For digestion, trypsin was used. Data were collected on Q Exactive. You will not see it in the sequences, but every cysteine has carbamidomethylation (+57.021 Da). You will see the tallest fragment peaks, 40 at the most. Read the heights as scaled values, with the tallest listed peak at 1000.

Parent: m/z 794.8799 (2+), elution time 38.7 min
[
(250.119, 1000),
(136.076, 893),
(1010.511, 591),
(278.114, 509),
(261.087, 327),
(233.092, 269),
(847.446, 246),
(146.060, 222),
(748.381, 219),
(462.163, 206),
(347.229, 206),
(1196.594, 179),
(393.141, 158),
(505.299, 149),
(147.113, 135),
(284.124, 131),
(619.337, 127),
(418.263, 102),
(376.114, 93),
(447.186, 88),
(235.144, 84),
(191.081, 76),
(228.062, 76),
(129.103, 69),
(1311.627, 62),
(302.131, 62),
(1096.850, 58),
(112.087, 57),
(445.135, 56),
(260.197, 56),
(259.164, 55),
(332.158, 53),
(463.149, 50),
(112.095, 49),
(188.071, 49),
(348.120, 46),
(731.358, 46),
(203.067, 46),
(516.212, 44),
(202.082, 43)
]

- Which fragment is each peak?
  250.119 a2, 136.076 imm(Y), 1010.511 y9, 278.114 b2, 261.087 b2-NH3, 847.446 y8, 748.381 y7, 462.163 b4-H2O, 347.229 y3, 1196.594 y11, 393.141 b3, 505.299 y5, 147.113 y1, 284.124 DSV-H2O internal, 619.337 y6, 418.263 y4, 376.114 b3-NH3, 129.103 y1-H2O, 1311.627 y12, 302.131 DSV internal, 260.197 y2, 463.149 b4-NH3, 731.358 y7-NH3, 203.067 DS internal, 202.082 NS internal

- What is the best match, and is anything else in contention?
  NYDSVYVENSASLK
Confidence: 0.99

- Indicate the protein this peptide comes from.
  Soluble ligand binding domain-containingprotein (TPE_1069, S5ZTV9, Treponema pedis), residues 277 to 290.

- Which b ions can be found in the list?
  b2 and b3.